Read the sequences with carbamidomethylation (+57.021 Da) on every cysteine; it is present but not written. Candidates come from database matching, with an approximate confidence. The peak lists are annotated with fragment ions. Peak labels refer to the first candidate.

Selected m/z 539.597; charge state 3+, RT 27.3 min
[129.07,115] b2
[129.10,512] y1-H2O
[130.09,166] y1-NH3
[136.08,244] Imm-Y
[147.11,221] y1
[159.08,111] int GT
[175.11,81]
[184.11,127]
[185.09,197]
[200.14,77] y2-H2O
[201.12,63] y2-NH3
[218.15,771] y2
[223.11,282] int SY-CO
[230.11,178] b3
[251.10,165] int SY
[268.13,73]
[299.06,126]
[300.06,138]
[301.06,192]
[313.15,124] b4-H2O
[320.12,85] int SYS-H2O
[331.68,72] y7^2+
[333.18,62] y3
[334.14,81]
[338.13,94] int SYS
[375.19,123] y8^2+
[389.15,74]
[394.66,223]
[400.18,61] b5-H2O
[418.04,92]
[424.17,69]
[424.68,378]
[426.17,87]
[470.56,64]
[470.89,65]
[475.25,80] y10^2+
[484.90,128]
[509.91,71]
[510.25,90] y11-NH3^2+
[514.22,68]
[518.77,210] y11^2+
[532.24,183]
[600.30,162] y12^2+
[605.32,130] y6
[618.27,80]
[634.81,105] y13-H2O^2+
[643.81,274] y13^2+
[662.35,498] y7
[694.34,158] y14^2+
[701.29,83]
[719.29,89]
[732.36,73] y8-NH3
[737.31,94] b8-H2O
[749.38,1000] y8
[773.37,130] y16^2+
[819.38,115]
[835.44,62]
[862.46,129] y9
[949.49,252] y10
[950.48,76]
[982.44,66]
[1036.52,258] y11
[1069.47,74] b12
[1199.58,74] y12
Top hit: AGTTSYSSLSGGSKDAK
ID confidence: secure, 99%
Modified residues: none
Molecular formula: C66H109N19O28
Monoisotopic mass: 1615.7689 Da
Cleavages seen: 15 of 16
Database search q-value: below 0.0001
From protein: Lactococcin 972 family bacteriocin (BATR1942_20265, A0ABN3ZK52)
Position in protein: 104-120

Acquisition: Species of origin: Bacillus atrophaeus ATCC 9372. Recorded for this sample: strain: ATCC 9372; material: spores; extract: SDS-PAGE single band, trypsin digest. Proteins were digested with trypsin. Acquisition instrument: Q Exactive HF.